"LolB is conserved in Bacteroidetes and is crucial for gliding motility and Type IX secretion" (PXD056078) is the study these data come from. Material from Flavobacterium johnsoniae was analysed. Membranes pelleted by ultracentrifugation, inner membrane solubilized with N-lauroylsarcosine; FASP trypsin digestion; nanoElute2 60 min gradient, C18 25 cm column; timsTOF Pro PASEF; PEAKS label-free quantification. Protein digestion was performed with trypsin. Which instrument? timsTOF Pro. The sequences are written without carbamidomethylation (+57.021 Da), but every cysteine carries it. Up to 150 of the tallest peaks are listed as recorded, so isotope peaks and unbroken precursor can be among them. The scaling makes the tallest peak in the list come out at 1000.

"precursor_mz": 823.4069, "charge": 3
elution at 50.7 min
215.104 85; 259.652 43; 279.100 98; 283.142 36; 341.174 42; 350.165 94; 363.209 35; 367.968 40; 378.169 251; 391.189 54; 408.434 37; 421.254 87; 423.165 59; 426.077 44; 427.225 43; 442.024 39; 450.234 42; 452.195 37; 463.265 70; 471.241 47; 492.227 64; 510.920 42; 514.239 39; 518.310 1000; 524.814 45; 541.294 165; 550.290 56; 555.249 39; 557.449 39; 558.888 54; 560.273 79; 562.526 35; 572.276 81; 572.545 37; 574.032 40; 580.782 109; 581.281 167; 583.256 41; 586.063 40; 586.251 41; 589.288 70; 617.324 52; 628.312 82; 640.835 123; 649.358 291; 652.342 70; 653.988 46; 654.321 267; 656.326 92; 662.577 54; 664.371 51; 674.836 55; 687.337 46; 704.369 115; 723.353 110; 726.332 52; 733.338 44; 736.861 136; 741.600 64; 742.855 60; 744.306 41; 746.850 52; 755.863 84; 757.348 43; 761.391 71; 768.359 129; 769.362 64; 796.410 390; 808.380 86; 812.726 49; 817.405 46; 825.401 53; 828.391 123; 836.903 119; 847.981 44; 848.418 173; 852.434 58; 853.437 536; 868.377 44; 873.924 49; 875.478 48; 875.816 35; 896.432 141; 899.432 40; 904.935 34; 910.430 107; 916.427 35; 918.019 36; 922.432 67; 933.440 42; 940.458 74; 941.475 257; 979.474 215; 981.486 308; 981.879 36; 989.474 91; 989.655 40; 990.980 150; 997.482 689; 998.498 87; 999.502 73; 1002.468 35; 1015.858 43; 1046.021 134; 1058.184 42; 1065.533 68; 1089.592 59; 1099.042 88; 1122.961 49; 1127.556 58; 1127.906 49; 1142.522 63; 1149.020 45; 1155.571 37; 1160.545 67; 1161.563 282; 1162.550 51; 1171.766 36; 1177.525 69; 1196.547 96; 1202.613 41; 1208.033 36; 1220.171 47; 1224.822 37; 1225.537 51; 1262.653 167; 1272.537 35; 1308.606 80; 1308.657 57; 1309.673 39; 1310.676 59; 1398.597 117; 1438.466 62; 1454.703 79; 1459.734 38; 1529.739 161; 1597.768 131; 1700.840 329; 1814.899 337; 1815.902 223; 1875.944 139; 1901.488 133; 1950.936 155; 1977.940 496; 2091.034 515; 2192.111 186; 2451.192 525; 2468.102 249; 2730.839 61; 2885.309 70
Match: YDVLYNPDKSLYGSGFMPFVR
Certainty: confident, 99%
Other contenders: nothing close
Molecular formula: C116H166N26O32S | Calculated monoisotopic mass: 2467.1882 Da | Intensity explained: 49% | Bond coverage: 13 of 20 | Organism: Flavobacterium johnsoniae | Observed mass: 2467.199 Da | Order not fixed by the main ion series: Y1-D2, P7-L11, F19-R21
Ions assigned: y(4)+ at 518.310 | y(9)+ at 997.482 | y(7)+ at 853.437 | y(18)+ at 2091.034 | y(17)+ at 1977.940 | y(6)+ at 796.410 | y(16)+ at 1814.899 | y(15)+ at 1700.840 | y(5)+ at 649.358 | b(5)+ at 654.321 | b(3)+ at 378.169 | y(16)+ 13C at 1815.902 | y(9)-H2O+ at 979.474 | PDKSL internal at 541.294 | y(18)++ at 1046.021 | b(14)-H2O+ at 1597.768 | b(6)+ at 768.359 | b(15)-NH3++ at 828.391 | b(15)++ at 836.903 | y(10)++ at 580.782 | b(16)++ at 910.430 | b(2)+ at 279.100 | a(3)+ at 350.165 | y(17)++ at 989.474 | y(3)+ at 421.254 | b(14)++ at 808.380 | DV internal at 215.104 | b(13)-H2O++ at 755.863 | y(11)-H2O++ at 628.312 | y(10)-NH3++ at 572.276 | b(12)-NH3+ at 1454.703 | y(8)+ at 940.458 | b(10)-H2O++ at 589.288 | y(10)+ at 1160.545 | b(6)+ 13C at 769.362 | y(10)-H2O+ at 1142.522 | b(11)+ at 1308.657 | precursor-H2O+++ at 817.405 | y(7)++ at 427.225 | y(16)-NH3++ at 899.432